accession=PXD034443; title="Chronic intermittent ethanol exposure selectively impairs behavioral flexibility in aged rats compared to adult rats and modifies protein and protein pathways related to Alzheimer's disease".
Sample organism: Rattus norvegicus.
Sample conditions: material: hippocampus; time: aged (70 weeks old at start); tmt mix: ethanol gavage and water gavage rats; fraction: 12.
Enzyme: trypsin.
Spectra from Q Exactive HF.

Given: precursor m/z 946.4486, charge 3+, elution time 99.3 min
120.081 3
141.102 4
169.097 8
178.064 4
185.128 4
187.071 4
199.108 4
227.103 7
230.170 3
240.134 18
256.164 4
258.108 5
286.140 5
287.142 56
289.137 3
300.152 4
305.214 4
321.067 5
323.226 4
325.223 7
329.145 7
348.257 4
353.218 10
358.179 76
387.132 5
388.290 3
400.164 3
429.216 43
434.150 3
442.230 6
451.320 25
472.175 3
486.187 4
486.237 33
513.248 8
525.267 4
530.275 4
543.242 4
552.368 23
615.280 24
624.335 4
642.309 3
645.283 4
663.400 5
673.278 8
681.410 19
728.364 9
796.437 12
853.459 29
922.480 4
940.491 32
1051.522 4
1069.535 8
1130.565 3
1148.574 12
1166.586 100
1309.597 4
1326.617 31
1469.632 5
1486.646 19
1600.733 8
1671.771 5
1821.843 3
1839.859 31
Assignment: [Acetyl]-MLAAGEIGDVPAALC[Carbamidomethyl]C[Carbamidomethyl]PESGDETK[TMTpro]
Probability correct: 99%
Modified residues: acetylation on the N-terminus, carbamidomethylation on C15, carbamidomethylation on C16 and a TMTpro tag on K24 | Chemical formula: C112[13C]7H194N28[15N]2O43S3 | Monoisotopic mass: 2836.3254 Da | Mass error: -0.5 ppm | Intensity explained: 86% | Backbone bonds with an ion: 16 of 23 | Residues whose order the peaks leave open: M1-L2, G8-L14
Peak labels:
120.081 3 ?
141.102 4 internal-PA-CO
169.097 8 internal-PA
178.064 4 ?
185.128 4 internal-LA
187.071 4 internal-GE
199.108 4 internal-PE-CO
227.103 7 internal-PE
230.170 3 ?
240.134 18 internal-PAA
256.164 4 internal-LAA
258.108 5 internal-AGE
286.140 5 internal-IGD
287.142 56 b2
289.137 3 ?
300.152 4 ?
305.214 4 intact tag
321.067 5 internal-C[Carbamidomethyl]C[Carbamidomethyl]
323.226 4 ?
325.223 7 ?
329.145 7 internal-AAGE
348.257 4 ?
353.218 10 internal-PAAL
358.179 76 b3
387.132 5 internal-C[Carbamidomethyl]PE
388.290 3 ?
400.164 3 ?
429.216 43 b4
434.150 3 internal-LC[Carbamidomethyl]C[Carbamidomethyl]
442.230 6 ?
451.320 25 y1
472.175 3 ?
486.187 4 internal-PESGD
486.237 33 b5
513.248 8 internal-PAALC[Carbamidomethyl]
525.267 4 ?
530.275 4 ?
543.242 4 ?
552.368 23 y2
615.280 24 b6
624.335 4 ?
642.309 3 ?
645.283 4 ?
663.400 5 y3-H2O
673.278 8 internal-PAALC[Carbamidomethyl]C[Carbamidomethyl]
681.410 19 y3
728.364 9 b7
796.437 12 y4
853.459 29 y5
922.480 4 y6-H2O
940.491 32 y6
1051.522 4 y7-H2O
1069.535 8 y7
1130.565 3 ?
1148.574 12 y8-H2O
1166.586 100 y8
1309.597 4 y9-NH3
1326.617 31 y9
1469.632 5 y10-NH3
1486.646 19 y10
1600.733 8 ?
1671.771 5 ?
1821.843 3 y14-NH3
1839.859 31 ?